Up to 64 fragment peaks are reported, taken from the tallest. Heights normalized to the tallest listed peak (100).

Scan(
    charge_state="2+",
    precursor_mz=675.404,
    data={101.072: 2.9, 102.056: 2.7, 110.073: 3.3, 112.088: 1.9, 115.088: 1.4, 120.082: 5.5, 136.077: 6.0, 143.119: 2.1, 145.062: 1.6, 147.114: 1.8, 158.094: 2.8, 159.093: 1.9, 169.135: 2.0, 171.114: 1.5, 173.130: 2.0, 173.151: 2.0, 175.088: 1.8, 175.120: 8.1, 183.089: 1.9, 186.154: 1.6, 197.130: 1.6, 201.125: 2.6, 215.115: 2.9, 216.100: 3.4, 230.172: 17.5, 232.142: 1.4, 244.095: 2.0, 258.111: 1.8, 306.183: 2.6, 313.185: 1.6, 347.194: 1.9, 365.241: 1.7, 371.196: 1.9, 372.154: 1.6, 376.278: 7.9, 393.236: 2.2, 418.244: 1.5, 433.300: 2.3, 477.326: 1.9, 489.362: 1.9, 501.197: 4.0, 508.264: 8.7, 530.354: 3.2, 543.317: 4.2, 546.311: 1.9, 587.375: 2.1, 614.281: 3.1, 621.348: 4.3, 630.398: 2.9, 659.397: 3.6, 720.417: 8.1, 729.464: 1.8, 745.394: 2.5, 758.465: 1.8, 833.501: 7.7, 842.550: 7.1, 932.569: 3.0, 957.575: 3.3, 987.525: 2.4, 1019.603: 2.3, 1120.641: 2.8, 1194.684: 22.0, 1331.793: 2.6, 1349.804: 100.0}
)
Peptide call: [+229.1629]-YDLVLVSVGR - 99%
Elemental formula: C59[13C]4H105N14[15N]O17
Monoisotopic mass: 1348.7917 Da
Species: Cupriavidus necator
Precursor neutral mass: 1348.793 Da
Order taken from the database: none
Interpreted peaks: 1349.804 -> precursor, 230.172 -> tag ion, 508.264 -> b2, 175.120 -> y1, 720.417 -> b4, 833.501 -> b5, 842.550 -> y8, 136.077 -> Y immonium, 621.348 -> b3, 957.575 -> y9, 932.569 -> b6, 215.115 -> y2-NH3, 630.398 -> y6, 158.094 -> y1-NH3, 1019.603 -> b7, 393.236 -> b1, 112.088 -> R-NH3 immonium, 729.464 -> y7, 365.241 -> y7²⁺, 418.244 -> y4, 232.142 -> y2

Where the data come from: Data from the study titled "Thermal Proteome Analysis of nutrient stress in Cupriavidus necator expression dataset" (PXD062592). The sample was taken from Cupriavidus necator H16. Enzyme used for proteolysis: trypsin. Instrument for these spectra: Q Exactive. The peak lists were processed by MaxQuant, which moves fragments of known charge to their 1+ m/z.